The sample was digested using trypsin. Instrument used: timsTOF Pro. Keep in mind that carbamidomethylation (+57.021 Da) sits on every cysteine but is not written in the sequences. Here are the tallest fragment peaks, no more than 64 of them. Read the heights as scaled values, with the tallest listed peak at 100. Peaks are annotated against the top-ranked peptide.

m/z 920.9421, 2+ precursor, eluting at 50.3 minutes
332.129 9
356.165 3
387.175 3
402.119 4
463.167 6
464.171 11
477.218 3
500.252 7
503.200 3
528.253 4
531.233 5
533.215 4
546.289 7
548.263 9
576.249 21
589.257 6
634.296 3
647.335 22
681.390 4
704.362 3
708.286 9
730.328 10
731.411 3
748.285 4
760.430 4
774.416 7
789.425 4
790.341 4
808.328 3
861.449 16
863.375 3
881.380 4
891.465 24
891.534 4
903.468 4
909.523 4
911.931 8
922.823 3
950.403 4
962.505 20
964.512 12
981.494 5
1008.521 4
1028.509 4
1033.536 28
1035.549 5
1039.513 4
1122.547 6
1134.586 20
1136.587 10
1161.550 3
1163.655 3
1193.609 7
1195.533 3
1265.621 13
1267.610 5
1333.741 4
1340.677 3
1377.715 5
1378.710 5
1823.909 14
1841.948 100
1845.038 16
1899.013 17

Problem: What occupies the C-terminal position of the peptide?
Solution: K (lysine).

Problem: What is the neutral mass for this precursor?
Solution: By the relation M = (m/z − 1.00728) × 2, M is 1839.870 Da.

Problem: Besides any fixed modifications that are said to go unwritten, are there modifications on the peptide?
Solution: No modification to report.

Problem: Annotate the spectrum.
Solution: 546.289 (y5), 647.335 (y6 +T), 760.430 (y7 +I), 891.465 (y8 +M), 962.505 (y9 +A), 1033.536 (y10 +A), 1134.586 (y11 +T), 1265.621 (y12 +M), 1378.710 (y13 +I), 332.129 (b3 +AME), 463.167 (b4 +M), 576.249 (b5 +I), 808.328 (b7 +MT), 950.403 (b9 +AA), 790.341 (b7-H2O), 911.931 (prec-H2O²⁺), 477.218 (int(MIMT))

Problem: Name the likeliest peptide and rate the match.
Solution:
* AMEMIMTAAMITAEQAK (confident, 99%)

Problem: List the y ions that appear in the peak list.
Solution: y5, y6, y7, y8, y9, y10, y11, y12 and y13.

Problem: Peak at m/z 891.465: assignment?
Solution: m/z 891.465 is y8: the last 8 residues (MITAEQAK), charge 1+.

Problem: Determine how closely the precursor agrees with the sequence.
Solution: Error in ppm: +5.1 (calculated m/z 920.9374).

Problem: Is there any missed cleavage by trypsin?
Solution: No.